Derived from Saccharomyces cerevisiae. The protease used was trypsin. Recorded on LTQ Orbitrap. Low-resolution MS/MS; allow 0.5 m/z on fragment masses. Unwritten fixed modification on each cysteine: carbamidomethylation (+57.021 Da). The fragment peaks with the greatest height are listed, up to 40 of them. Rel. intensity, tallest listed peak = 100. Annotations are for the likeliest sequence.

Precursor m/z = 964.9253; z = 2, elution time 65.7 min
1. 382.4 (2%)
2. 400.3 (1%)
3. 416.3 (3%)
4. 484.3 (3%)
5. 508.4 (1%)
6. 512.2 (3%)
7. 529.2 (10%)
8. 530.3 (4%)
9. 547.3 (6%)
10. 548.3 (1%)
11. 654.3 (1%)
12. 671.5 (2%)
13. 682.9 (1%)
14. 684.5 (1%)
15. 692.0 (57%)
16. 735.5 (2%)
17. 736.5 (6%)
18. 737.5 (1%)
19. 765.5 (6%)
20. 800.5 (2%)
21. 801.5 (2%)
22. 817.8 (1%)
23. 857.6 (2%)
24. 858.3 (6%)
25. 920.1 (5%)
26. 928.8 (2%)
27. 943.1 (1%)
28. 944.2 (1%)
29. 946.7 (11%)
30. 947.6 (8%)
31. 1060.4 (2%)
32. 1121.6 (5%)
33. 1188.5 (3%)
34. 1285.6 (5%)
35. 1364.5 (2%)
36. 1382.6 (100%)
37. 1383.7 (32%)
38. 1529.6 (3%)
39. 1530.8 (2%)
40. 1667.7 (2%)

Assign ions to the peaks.
1060.4 y9
1188.5 y11 +GA
1285.6 y12 +P
1382.6 y13 +P
692.0 y13²⁺
1529.6 y14 +F
765.5 y14²⁺
400.3 b4
547.3 b5 +F
1667.7 b16
416.3 y4-H2O
1364.5 y13-H2O
529.2 b5-H2O
548.3 b5 isotope
1383.7 y13 isotope
1530.8 y14 isotope

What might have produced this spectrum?
1) TINAFPPGACSEYSGDSR (near certain, 99%)

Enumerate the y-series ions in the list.
y9, y11, y12, y13 and y14.